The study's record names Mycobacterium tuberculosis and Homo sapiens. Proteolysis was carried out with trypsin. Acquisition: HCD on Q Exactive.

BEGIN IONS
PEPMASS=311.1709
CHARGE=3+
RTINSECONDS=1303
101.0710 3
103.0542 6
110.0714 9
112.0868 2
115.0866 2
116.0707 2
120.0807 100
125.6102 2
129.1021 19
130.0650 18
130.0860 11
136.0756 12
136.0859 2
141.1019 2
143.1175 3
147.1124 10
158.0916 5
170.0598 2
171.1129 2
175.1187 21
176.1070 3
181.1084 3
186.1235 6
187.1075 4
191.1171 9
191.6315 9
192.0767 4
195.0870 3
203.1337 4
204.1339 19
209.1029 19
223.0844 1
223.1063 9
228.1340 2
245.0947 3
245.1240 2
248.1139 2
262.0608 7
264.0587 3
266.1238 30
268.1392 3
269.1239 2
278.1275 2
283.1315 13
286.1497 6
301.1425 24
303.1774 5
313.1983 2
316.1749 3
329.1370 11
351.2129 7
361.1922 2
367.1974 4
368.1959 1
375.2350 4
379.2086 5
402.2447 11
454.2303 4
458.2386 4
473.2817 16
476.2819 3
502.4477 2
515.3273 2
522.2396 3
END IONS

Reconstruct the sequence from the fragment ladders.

Precursor at m/z 311.1709 and 3+, hence neutral mass 930.491 Da.

y series, reading in from the C-terminus, initial value water plus a proton (19.018):
y1 147.1124: +128.0946 = K
y2 204.1339: +57.0215 = G
y3 367.1974: +163.0635 = Y
y4 454.2303: +87.0329 = S
Last y ion to MH+: 477.27 = a gap, left open

Start at 1.007 (a proton) and follow the b series from the N-terminus:
b2 209.1029: +208.0956 = a gap that may be A + H (this step gives no order)
b3 266.1238: +57.0209 = G
b4 379.2086: +113.0848 = L/I

Given the precursor mass, the b ion at 379.2086 and the y ion at 454.2303 break bonds that are 99.07 apart: V

Combined: {208.0956}GLVSYGK. These steps give only the mass of each gap. L = Leu or Ile.

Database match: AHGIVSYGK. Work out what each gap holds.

AH accounts for the 208.0956 gap (calc. 208.096).
Calculated mass 930.492 Da; observed 930.491 Da.

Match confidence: 99%
Annotated peaks: 110.0714 immonium H, 129.1021 y1-18, 130.0860 y1-17, 136.0756 immonium Y, 147.1124 y1, 181.1084 a2, 186.1235 y2-18, 187.1075 y2-17, 204.1339 y2, 209.1029 b2, 248.1139 b3-18, 266.1238 b3, 351.2129 a4, 367.1974 y3, 379.2086 b4, 454.2303 y4